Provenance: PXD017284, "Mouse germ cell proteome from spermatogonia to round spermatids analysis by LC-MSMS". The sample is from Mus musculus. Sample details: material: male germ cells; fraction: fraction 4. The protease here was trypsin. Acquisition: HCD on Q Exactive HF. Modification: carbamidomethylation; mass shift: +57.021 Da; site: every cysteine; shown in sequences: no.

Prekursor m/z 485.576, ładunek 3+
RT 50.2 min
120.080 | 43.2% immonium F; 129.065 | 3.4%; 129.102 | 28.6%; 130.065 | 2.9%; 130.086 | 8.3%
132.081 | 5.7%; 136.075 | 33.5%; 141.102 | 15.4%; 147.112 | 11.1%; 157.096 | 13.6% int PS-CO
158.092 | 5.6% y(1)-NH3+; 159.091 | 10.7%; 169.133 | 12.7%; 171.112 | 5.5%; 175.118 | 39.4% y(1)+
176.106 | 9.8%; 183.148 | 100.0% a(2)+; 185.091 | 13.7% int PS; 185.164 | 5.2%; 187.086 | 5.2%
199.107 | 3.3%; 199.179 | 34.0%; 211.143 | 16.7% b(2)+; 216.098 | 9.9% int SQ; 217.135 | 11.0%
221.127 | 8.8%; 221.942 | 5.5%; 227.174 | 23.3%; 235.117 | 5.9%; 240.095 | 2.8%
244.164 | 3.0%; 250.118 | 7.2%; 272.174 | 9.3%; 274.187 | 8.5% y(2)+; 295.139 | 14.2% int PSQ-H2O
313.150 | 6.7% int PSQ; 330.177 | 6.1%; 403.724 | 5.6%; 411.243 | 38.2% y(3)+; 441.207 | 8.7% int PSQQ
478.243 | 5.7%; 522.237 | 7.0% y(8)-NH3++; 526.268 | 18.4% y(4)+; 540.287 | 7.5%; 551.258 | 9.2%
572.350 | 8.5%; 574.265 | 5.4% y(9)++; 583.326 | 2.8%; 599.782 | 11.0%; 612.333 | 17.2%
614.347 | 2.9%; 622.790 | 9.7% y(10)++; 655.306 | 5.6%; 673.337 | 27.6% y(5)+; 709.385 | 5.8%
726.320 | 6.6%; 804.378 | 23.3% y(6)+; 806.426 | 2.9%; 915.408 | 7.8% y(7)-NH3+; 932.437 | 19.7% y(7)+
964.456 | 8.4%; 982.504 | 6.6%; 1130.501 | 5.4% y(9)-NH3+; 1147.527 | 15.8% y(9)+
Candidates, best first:
#1 PLPSQQMFDHVR, 0.99
Mods: none
Theoretical neutral mass: 1453.7136 Da
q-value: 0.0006
Source protein: Protein disulfide-isomerase TMX3 (Tmx3, Q8BXZ1)
Species: Mus musculus
Neutral mass: 1453.706 Da